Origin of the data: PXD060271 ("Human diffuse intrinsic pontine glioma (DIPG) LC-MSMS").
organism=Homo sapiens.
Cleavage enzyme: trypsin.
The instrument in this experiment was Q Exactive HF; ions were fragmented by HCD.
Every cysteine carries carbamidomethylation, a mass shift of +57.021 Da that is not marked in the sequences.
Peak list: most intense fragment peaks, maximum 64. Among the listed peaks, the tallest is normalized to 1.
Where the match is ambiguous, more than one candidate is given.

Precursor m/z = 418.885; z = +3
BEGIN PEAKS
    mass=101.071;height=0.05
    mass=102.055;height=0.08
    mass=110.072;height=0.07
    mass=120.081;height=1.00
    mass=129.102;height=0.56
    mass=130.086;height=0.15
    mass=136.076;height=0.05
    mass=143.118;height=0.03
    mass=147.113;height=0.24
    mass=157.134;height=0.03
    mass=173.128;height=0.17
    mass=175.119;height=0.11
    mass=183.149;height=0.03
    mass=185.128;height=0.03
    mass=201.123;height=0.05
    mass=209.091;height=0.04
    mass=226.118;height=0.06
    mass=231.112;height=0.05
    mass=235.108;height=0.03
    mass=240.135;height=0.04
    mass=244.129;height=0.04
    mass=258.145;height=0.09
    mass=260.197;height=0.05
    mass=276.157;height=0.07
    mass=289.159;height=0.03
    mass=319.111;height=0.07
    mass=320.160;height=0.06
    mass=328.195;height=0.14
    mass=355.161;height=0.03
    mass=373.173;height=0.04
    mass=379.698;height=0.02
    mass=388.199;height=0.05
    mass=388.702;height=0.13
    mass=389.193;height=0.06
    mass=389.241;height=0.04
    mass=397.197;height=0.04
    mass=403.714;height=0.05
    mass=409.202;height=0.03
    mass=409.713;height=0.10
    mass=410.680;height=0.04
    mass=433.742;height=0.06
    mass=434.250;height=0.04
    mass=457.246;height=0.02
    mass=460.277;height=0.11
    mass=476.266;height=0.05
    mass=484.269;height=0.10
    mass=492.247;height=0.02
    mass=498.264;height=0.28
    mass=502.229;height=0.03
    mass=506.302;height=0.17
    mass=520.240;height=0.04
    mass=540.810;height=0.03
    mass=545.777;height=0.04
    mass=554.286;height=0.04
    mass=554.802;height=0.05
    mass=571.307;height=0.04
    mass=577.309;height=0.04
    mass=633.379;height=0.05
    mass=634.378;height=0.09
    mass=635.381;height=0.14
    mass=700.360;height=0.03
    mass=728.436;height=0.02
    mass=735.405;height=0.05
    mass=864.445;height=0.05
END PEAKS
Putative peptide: FDKEFQALEK
Chance of being right: 99%
Modifications: none; Molecular formula: C58H87N13O18; Bonds covered: 7 of 9; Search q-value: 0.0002; Protein match: Nucleosome assembly protein 1-like 5 (NAP1L5, Q96NT1); Position in protein: 98-107; Protein's organism: Homo sapiens; Observed mass: 1253.633 Da
Assignments:
- Q immonium, 101.071
- E immonium, 102.055
- F immonium, 120.081
- y1-H2O, 129.102
- y1-NH3, 130.086
- y1, 147.113
- a2, 235.108
- y2-H2O, 258.145
- y2, 276.157
- int DKE-H2O, 355.161
- int DKE, 373.173
- y3, 389.241
- y4, 460.277
- a4, 492.247
- b4-H2O, 502.229
- b4, 520.240
- y9-NH3^2, 545.777
- y9^2, 554.286
- y5-NH3, 571.307
- y6, 735.405
- y7, 864.445